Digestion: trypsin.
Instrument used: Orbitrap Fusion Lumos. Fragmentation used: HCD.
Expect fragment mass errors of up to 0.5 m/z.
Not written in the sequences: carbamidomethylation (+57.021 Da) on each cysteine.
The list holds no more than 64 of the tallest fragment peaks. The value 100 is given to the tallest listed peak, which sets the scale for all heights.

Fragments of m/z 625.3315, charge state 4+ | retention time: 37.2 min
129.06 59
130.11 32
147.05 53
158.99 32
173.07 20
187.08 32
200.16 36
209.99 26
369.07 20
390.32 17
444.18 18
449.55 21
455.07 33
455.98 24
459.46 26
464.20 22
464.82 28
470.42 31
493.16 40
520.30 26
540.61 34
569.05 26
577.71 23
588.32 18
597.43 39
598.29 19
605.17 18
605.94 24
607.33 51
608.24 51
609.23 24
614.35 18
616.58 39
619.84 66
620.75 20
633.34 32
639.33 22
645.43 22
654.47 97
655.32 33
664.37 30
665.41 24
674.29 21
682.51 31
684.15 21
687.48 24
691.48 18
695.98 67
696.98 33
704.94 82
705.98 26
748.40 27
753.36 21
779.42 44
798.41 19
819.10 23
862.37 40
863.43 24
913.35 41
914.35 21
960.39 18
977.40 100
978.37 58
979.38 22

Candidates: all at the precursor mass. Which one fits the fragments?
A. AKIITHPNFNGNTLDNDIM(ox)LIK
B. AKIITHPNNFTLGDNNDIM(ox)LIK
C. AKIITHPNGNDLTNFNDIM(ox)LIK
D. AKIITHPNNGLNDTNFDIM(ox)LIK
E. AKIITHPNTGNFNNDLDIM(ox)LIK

A
Series b and y, matched ions: 17 for A, 14 for B, 12 for C, 9 for D and 12 for E.

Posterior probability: 99%
Assigned peaks:
y(1)-H2O	129.06
y(1)	147.05
y(3)++	187.08
b(2)	200.16
b(13)+++	470.42
y(4)	520.30
b(10)++	569.05
b(11)-H2O++	588.32
b(11)++	597.43
y(5)	633.34
b(12)-H2O++	645.43
b(12)++	654.47
b(6)	664.37
b(13)++	704.94
y(6)	748.40
b(15)++	819.10
y(7)	862.37
y(7) iso1	863.43
y(8)-NH3	960.39
y(8)	977.40
y(8) iso1	978.37